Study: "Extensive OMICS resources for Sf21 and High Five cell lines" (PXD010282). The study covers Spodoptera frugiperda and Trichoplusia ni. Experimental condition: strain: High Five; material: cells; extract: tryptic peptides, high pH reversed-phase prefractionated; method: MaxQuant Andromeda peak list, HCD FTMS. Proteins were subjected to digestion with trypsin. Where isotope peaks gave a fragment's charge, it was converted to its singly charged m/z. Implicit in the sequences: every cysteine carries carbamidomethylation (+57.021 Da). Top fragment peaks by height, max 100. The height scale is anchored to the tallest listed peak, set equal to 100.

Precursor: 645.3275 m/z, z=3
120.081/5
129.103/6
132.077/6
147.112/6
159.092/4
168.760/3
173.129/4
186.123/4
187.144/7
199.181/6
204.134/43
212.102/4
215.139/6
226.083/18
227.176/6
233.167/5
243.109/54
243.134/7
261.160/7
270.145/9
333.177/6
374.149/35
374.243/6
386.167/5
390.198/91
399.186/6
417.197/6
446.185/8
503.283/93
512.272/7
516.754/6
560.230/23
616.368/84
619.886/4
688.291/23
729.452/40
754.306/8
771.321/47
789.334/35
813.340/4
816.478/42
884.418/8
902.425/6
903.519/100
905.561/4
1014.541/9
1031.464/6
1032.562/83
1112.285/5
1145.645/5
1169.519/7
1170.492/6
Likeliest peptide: NQMWQTLESSLILGEGK, probability 0.99
Chemical formula: C84H136N22O28S
Monoisotopic mass: 1932.9615 Da
Precursor error: -0.4 ppm
Backbone bonds with an ion: 15 of 16
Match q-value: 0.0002
Observed mass: 1932.961 Da
Assignments: 903.519 [y9], 503.283 [y5], 390.198 [y4], 616.368 [y6], 1032.562 [y10], 243.109 [b2], 771.321 [b6-H2O], 204.134 [y2], 816.478 [y8], 729.452 [y7], 789.334 [b6], 374.149 [b3], 560.230 [b4], 688.291 [b5], 226.083 [b2-NH3], 1014.541 [y10-H2O], 446.185 [internal QMW], 884.418 [b7-H2O], 187.144 [internal TL-CO], 243.134 [internal LE], 199.181 [internal LI-CO], 215.139 [internal TL], 1031.464 [b8], 147.112 [y1], 227.176 [internal LI], 417.197 [internal LESS], 333.177 [y3], 129.103 [y1-H2O], 902.425 [b7], 1145.645 [y11], 186.123 [y2-H2O], 159.092 [imm W]